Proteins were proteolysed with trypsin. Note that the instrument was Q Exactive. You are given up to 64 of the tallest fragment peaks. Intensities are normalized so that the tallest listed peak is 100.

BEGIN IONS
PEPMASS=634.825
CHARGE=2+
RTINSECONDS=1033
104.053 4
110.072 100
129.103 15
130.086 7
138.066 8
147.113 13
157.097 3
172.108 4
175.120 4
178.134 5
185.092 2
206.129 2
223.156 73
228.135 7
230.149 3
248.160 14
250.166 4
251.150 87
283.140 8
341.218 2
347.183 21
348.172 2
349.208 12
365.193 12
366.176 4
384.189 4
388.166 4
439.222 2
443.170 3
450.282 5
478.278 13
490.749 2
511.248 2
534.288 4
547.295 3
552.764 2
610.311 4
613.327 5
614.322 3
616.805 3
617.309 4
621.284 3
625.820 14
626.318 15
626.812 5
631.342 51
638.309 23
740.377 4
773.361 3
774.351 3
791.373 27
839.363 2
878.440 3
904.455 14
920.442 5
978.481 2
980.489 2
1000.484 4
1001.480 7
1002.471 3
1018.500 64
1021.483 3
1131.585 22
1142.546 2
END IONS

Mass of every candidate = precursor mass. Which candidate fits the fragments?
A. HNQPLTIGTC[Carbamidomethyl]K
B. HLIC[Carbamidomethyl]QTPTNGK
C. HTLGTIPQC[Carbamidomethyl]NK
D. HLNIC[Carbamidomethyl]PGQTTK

D, HLNIC[Carbamidomethyl]PGQTTK.

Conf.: secure
Interpreted peaks: 110.072 = immonium H; 129.103 = y1-H2O; 130.086 = y1-NH3; 147.113 = y1; 223.156 = a2; 228.135 = internal LN; 230.149 = y2-H2O; 248.160 = y2; 251.150 = b2; 283.140 = internal PGQ; 341.218 = internal LNI; 347.183 = b3-H2O; 349.208 = y3; 365.193 = b3; 384.189 = internal PGQT; 388.166 = internal NIC[Carbamidomethyl]; 443.170 = internal C[Carbamidomethyl]PGQ; 450.282 = a4; 478.278 = b4; 511.248 = b9++; 534.288 = y5; 552.764 = b10-H2O++; 610.311 = a5; 613.327 = y6-H2O; 614.322 = y6-H2O iso1; 621.284 = b5-NH3; 625.820 = prec-H2O++; 626.318 = prec-H2O++ iso1; 626.812 = prec-H2O++ iso2; 631.342 = y6; 638.309 = b5; 773.361 = y7-H2O; 774.351 = y7-H2O iso1; 791.373 = y7; 904.455 = y8; 920.442 = b8; 1000.484 = y9-H2O; 1001.480 = y9-NH3; 1002.471 = y9-NH3 iso1; 1018.500 = y9; 1021.483 = b9; 1131.585 = y10